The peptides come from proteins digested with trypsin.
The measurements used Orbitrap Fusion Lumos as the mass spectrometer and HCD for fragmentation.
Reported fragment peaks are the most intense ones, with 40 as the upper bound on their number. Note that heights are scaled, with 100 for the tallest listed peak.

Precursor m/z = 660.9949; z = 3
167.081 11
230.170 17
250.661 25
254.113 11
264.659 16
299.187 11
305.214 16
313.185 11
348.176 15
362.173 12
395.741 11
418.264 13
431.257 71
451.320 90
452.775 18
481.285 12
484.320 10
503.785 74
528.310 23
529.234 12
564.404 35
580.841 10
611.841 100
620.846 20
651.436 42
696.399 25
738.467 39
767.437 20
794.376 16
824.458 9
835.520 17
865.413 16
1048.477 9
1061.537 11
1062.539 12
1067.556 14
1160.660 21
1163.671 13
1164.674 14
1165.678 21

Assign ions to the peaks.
[(305.214, "tag ion"), (418.264, "y5(2+)"), (431.257, "b2-H3PO4"), (451.320, "y1"), (452.775, "y6-H3PO4(2+)"), (481.285, "y7-H3PO4(2+)"), (528.310, "b3-H3PO4"), (529.234, "b2"), (564.404, "y2"), (651.436, "y3"), (696.399, "b5-H3PO4"), (738.467, "y4"), (767.437, "b6-H3PO4"), (794.376, "b5"), (824.458, "b7-H3PO4"), (835.520, "y5"), (865.413, "b6"), (1048.477, "b9-H3PO4"), (1160.660, "y10-H3PO4")]

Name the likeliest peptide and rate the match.
[TMTpro]-GS[Phospho]PPAAGGS[Phospho]PSSLK[TMTpro]
Estimated probability: 0.99

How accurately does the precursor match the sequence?
The calculated value is m/z 660.9945, and the resulting error is +0.7 ppm.

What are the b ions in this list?
b2, b5 and b6.

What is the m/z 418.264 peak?
m/z 418.264 is labelled y5(2+), which refers to the last 5 residues (PSSLK), charge 2+.